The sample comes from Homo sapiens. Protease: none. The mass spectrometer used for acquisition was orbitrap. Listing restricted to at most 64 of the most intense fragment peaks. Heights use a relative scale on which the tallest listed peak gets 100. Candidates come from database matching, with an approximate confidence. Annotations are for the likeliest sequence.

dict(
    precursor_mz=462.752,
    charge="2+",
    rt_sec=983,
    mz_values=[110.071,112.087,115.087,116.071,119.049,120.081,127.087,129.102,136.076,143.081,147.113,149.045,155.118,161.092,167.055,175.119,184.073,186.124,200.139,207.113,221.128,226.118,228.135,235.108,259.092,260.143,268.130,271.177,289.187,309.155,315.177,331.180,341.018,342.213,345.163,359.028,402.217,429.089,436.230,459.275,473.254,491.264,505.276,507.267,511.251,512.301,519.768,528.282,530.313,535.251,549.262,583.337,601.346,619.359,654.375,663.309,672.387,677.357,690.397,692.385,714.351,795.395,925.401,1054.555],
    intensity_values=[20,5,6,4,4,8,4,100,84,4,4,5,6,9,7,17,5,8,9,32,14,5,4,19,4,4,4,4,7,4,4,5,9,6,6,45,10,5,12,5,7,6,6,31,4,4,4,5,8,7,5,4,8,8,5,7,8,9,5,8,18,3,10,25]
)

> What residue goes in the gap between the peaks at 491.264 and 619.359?
Delta = 128.095; match: lysine (K) (residue mass 128.095).

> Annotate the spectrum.
161.09 y2, 289.19 y3, 491.26 y5, 619.36 y6, 690.40 y7, 235.11 b2, 505.28 b5, 143.08 y2-H2O, 271.18 y3-H2O, 402.22 y4-H2O, 207.11 a2, 331.18 int. KAM, 342.21 int. AAKA, 459.28 int. KAMK, 136.08 Y immonium

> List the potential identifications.
YAAKAMKAA
Confidence: 99%